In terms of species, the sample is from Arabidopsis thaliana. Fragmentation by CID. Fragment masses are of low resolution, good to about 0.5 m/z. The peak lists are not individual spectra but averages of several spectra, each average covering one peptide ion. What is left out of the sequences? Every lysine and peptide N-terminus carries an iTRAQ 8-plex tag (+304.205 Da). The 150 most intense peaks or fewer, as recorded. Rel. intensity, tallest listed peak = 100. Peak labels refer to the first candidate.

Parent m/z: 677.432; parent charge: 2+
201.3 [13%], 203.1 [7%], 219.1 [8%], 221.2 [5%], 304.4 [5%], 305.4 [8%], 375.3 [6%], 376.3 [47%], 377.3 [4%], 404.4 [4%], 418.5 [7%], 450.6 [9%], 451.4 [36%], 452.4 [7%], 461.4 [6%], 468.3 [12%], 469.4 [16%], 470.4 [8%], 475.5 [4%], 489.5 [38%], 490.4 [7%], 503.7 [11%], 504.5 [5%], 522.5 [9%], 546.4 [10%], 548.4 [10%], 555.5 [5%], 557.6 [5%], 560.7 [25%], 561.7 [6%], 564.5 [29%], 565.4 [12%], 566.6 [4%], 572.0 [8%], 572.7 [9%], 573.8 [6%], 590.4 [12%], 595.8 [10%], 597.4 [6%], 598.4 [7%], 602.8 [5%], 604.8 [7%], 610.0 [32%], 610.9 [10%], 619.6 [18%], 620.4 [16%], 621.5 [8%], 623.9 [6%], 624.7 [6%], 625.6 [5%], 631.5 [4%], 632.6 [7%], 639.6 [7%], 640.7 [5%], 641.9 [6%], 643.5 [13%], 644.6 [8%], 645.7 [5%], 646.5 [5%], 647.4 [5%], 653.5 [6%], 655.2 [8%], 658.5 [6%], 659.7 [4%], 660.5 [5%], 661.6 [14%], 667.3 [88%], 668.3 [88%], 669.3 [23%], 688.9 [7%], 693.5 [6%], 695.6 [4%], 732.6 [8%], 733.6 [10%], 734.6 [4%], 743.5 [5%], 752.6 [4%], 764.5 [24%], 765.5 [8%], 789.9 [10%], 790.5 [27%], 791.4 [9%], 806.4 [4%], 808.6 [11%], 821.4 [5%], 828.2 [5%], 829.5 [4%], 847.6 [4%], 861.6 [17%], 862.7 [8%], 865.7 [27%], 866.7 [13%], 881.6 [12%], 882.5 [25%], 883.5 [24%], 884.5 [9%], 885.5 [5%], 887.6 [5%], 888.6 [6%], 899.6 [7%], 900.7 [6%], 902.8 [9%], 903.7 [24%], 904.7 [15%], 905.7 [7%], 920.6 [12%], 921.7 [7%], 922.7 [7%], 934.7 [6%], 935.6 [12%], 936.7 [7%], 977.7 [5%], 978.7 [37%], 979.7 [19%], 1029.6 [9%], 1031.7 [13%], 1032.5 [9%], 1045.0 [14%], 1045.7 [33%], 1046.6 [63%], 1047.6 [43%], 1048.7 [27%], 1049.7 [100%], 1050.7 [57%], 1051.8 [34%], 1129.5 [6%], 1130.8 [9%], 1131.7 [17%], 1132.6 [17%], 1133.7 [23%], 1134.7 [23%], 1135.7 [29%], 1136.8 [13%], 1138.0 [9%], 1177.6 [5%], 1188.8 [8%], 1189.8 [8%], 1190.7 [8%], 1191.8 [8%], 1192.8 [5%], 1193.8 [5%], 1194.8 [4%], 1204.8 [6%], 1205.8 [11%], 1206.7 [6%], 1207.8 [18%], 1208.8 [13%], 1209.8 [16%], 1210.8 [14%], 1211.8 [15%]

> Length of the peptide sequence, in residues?
7 residues in total.

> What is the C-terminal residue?
That is lysine (K).

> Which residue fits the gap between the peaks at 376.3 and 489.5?
Measured gap 113.2 versus residue mass 113.1: a match to leucine or isoleucine (L/I).

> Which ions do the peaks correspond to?
451.4 y1 +K, 564.5 y2 +L, 693.5 y3 +E, 764.5 y4 +A, 865.7 y5 +T, 978.7 y6 +L, 376.3 b1 +A, 489.5 b2 +L, 590.4 b3 +T, 661.6 b4 +A, 790.5 b5 +E, 903.7 b6 +L, 847.6 y5-H2O, 643.5 b4-H2O, 461.4 a2, 668.3 parent-H2O 2+, 377.3 b1 13C, 452.4 y1 13C, 490.4 b2 13C, 565.4 y2 13C, 765.5 y4 13C, 791.4 b5 13C, 866.7 y5 13C, 904.7 b6 13C, 979.7 y6 13C

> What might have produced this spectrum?
1. ALTAELK 0.98

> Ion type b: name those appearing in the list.
b1, b2, b3, b4, b5 and b6.

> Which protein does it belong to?
Beta carbonic anhydrase 4 (BCA4, Q94CE4), residues 55 to 61.

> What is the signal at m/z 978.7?
It is y6 at m/z 978.7: the last 6 residues (LTAELK), charge 1+.